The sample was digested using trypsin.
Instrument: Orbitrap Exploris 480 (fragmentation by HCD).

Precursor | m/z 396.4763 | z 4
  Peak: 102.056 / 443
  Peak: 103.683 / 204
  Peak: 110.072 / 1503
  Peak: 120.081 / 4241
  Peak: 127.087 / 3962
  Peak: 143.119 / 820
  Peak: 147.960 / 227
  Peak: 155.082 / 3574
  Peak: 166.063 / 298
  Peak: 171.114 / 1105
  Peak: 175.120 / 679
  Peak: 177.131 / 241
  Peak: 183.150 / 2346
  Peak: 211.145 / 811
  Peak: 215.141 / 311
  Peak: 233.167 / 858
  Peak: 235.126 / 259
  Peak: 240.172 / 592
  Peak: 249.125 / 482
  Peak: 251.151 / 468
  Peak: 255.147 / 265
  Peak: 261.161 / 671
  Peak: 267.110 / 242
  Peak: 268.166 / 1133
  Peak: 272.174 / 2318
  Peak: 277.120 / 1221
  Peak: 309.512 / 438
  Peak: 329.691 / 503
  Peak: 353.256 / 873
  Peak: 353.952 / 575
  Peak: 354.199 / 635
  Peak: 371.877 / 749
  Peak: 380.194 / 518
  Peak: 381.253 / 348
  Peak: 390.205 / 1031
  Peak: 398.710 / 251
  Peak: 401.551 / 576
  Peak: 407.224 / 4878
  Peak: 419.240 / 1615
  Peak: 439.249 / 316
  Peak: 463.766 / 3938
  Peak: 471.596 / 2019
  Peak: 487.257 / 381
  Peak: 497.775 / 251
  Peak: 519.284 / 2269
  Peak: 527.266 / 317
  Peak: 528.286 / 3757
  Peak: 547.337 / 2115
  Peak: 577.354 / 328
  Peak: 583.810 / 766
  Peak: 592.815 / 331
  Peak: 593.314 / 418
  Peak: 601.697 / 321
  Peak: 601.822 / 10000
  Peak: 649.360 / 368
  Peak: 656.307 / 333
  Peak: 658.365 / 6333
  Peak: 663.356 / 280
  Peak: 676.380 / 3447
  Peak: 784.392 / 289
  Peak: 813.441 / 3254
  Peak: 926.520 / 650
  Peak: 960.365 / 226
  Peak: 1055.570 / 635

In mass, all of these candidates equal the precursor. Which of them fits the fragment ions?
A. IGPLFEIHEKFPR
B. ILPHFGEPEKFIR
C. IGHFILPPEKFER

Answer: A

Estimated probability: 0.99
Fragment annotation:
601.822  y9^2
658.365  y10^2
407.224  y6^2
120.081  Imm-F
127.087  GP-28 internal
463.766  y7^2
528.286  y8^2
155.082  GP internal
676.380  y5
813.441  y6
183.150  PL-28 internal
272.174  y2
519.284  y8-18^2
547.337  y4
471.596  y11^3
419.240  y3
110.072  Imm-H
277.120  FE internal
268.166  b3
171.114  b2
390.205  LFE internal
353.256  a4
233.167  LF-28 internal
143.119  a2
211.145  PL internal
175.120  y1
261.161  LF internal
926.520  y7
1055.570  y8
240.172  a3
401.551  y9^3
380.194  EIH internal
329.691  y5-18^2
249.125  FE-28 internal
251.151  IH internal
102.056  Imm-E
309.512  y7^3
593.314  y9-17^2
487.257  PLFE internal
649.360  y10-18^2
381.253  b4
592.815  y9-18^2
527.266  FEIH internal
439.249  y10^3
255.147  y2-17
398.710  y6-17^2
267.110  HE internal